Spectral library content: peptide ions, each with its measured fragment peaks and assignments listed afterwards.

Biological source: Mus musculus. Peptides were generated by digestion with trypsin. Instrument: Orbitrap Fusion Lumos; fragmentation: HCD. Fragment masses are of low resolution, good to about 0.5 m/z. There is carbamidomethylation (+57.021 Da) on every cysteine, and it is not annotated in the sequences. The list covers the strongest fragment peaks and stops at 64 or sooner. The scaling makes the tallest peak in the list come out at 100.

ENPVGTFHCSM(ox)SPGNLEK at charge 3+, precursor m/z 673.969
147.08 | 29 "y1"; 169.14 | 29; 199.06 | 19; 201.07 | 15; 209.07 | 10
226.15 | 23 "b2-H2O"; 227.02 | 17; 244.09 | 25 "b2"; 323.12 | 12 "b3-H2O"; 394.19 | 15
445.99 | 11; 490.77 | 10; 528.33 | 11; 565.84 | 12; 573.18 | 10
574.24 | 18; 582.13 | 10; 587.30 | 10; 592.87 | 47; 593.26 | 100 "y16(3+)"
593.74 | 54; 631.42 | 11; 634.39 | 10; 638.24 | 23 "y11(2+)"; 639.59 | 20
640.10 | 13; 641.64 | 10; 642.22 | 10; 646.17 | 11; 652.52 | 10
656.20 | 62; 656.78 | 12; 657.27 | 21; 658.18 | 13; 664.73 | 13
665.20 | 40; 665.82 | 27; 668.01 | 11 "prec-H2O(3+)"; 668.49 | 18; 711.96 | 21 "y12(2+)"
712.36 | 10; 751.41 | 19; 759.23 | 16 "b14(2+)"; 774.37 | 16; 775.23 | 11
781.74 | 16; 790.71 | 64; 791.27 | 89 "y14(2+)"; 791.85 | 25; 792.23 | 15
840.80 | 23 "y15(2+)"; 841.32 | 12; 845.31 | 14; 846.33 | 15; 856.81 | 18
880.23 | 10; 880.83 | 14; 888.85 | 64 "y16(2+)"; 889.44 | 88; 890.03 | 52
947.37 | 10; 1033.49 | 18; 1034.46 | 16; 1138.41 | 12 "y10"
Reliability: confident, 99%

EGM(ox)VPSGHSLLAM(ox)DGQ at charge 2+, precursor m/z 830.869
147.14 | 39 "y1"; 171.19 | 15; 183.12 | 16; 204.14 | 14 "y2"; 219.07 | 20
255.07 | 16; 266.06 | 15; 270.10 | 14; 301.18 | 12; 316.09 | 42 "b3-H2O"
319.08 | 17 "y3"; 325.14 | 14; 334.16 | 64 "b3"; 345.21 | 14; 383.12 | 17
387.22 | 24; 391.15 | 14; 395.09 | 13; 416.12 | 17; 418.17 | 13
466.11 | 25 "y4"; 491.05 | 13; 503.16 | 15; 530.24 | 14 "b5"; 537.17 | 29 "y5"
650.17 | 15 "y6"; 687.22 | 12; 697.28 | 15; 698.33 | 15; 763.36 | 15 "y7"
768.18 | 17; 773.28 | 13; 785.34 | 17; 786.36 | 23; 787.26 | 18
790.13 | 14; 795.07 | 18; 808.76 | 13; 812.27 | 26; 813.23 | 73
821.40 | 14; 821.80 | 18 "prec-H2O(2+)"; 822.33 | 32; 894.85 | 19; 926.56 | 25
983.30 | 22; 987.07 | 21; 1011.49 | 20 "b10"; 1018.09 | 13; 1025.41 | 16
1060.36 | 19; 1124.43 | 33 "b11"; 1131.43 | 12 "y11"; 1164.47 | 22; 1177.57 | 12 "b12-H2O"
1195.50 | 21 "b12"; 1211.42 | 14 "y12-NH3"; 1228.42 | 100 "y12"; 1229.44 | 45 "y12 M+1"; 1266.59 | 29
1267.73 | 15; 1278.52 | 15; 1395.60 | 21; 1396.59 | 16
Reliability: confident, 99%

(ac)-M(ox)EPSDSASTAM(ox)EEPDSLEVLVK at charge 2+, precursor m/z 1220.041
147.02 | 68 "y1"; 149.10 | 15; 183.08 | 15; 201.09 | 18; 203.16 | 21
246.19 | 18 "y2"; 300.06 | 28; 347.11 | 15; 359.20 | 45 "y3"; 383.11 | 16
409.08 | 14; 416.11 | 17 "b3"; 429.13 | 22; 440.20 | 21 "y4-H2O"; 441.12 | 14
458.28 | 33 "y4"; 569.04 | 16; 587.28 | 21 "y5"; 618.11 | 42 "b5"; 626.20 | 14
669.07 | 16; 687.29 | 26; 705.21 | 30 "b6"; 739.24 | 14; 758.15 | 16 "b7-H2O"
787.33 | 19 "y7"; 829.17 | 17; 863.12 | 16 "b8"; 911.30 | 23 "y17(2+)"; 929.28 | 14
999.42 | 100 "y9"; 1000.48 | 41 "y9 M+1"; 1017.33 | 25 "b10-H2O"; 1028.86 | 15; 1052.09 | 25 "y20-H2O(2+)"
1060.89 | 37; 1061.32 | 37 "y20(2+)"; 1063.45 | 15; 1097.52 | 14; 1128.57 | 31 "y10"
1129.51 | 17 "y10 M+1"; 1157.29 | 27; 1183.99 | 25; 1202.51 | 14; 1213.99 | 19
1214.56 | 18; 1257.52 | 49 "y11"; 1258.59 | 14 "y11 M+1"; 1295.55 | 16; 1404.54 | 51 "y12"
1405.49 | 15 "y12 M+1"; 1412.60 | 23; 1475.60 | 33 "y13"; 1476.39 | 14; 1476.74 | 17
1576.59 | 35 "y14"; 1599.64 | 18; 1600.66 | 17; 1663.62 | 53 "y15"; 1664.71 | 44 "y15 M+1"
1735.72 | 19; 1821.81 | 16 "y17"; 1822.68 | 20 "y17 M+1"; 1982.57 | 14
Reliability: confident, 99%

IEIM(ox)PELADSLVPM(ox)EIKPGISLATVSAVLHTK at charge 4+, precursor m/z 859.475
243.16 | 19 "b2"; 261.14 | 14; 342.23 | 8; 356.20 | 9 "b3"; 390.20 | 9
474.27 | 6; 487.17 | 6; 503.24 | 13 "b4"; 505.28 | 8; 597.33 | 9 "y5"
602.29 | 100; 603.24 | 32; 604.22 | 7; 668.37 | 6 "y6"; 703.76 | 49 "y20(3+)"
715.34 | 20; 716.30 | 8; 729.33 | 7 "b6"; 737.20 | 14; 737.76 | 13
755.36 | 17 "y7"; 756.42 | 7 "y7 M+1"; 810.77 | 7; 811.32 | 11 "y16(2+)"; 825.41 | 7
826.36 | 7; 842.37 | 7 "b7"; 844.40 | 22; 845.42 | 11; 854.44 | 8 "y8"
855.34 | 7; 955.46 | 7 "y9"; 956.59 | 6; 957.50 | 19; 958.41 | 8
972.46 | 9; 978.33 | 25 "y28(3+)"; 978.80 | 28; 979.34 | 14; 1022.50 | 7
1023.05 | 9; 1046.05 | 7; 1054.53 | 41; 1055.02 | 54 "y20(2+)"; 1055.52 | 33
1056.02 | 20; 1056.66 | 6; 1086.45 | 9; 1097.44 | 8 "b10-H2O"; 1104.64 | 15
1105.61 | 9; 1115.46 | 8 "b10"; 1215.50 | 10; 1216.51 | 7; 1228.55 | 6 "b11"
1327.61 | 6 "b12"; 1344.50 | 9; 1345.58 | 7; 1473.57 | 29; 1474.50 | 22
1475.55 | 6; 1493.81 | 7 "y15"; 1620.58 | 10; 1621.58 | 9
Reliability: fairly confident, 90%